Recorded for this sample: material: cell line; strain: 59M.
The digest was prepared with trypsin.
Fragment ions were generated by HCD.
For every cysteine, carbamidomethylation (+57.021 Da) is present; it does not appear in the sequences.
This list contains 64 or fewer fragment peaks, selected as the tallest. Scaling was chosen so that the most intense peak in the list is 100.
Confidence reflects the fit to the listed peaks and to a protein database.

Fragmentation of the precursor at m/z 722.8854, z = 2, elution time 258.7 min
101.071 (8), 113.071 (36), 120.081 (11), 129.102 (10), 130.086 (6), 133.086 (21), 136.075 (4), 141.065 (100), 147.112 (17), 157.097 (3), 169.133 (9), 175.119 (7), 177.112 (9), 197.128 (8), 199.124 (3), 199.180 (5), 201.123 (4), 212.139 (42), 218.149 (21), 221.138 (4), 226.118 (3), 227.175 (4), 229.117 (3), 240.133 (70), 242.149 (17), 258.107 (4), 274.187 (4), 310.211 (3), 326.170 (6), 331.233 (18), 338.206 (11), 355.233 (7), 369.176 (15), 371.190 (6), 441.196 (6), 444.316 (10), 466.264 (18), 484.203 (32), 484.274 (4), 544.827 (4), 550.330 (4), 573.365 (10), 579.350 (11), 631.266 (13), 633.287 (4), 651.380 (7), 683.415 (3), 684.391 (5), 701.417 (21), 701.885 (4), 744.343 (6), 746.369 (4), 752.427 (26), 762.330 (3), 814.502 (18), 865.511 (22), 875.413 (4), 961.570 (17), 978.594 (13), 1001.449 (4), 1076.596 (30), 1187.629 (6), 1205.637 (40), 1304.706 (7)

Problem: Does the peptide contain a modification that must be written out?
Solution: Yes, carbamylation on the N-terminus.

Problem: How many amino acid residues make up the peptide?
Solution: It contains 12 residues.

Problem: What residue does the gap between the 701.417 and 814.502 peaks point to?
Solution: The gap amounts to 113.085; the matching residue is leucine or isoleucine (L/I) at residue mass 113.084.

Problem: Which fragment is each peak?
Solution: 147.11 (y1), 218.15 (y2), 331.23 (y3), 444.32 (y4), 701.42 (y6), 814.50 (y7), 961.57 (y8), 1076.60 (y9), 1205.64 (y10), 1304.71 (y11), 141.07 (b1), 240.13 (b2), 369.18 (b3), 484.20 (b4), 631.27 (b5), 1001.45 (b8), 129.10 (y1-18), 130.09 (y1-17), 201.12 (y2-17), 684.39 (y6-17), 1187.63 (y10-18), 113.07 (a1), 212.14 (a2), 199.18 (int(LL-28)), 227.18 (int(LL)), 229.12 (int(VE)), 242.15 (int(IQ)), 258.11 (int(QE)), 371.19 (int(IQE)), 484.27 (int(IQEL)), 101.07 (immonium Q), 120.08 (immonium F)

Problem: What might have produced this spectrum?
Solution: (carb)-PVEDFIQELLAK (high)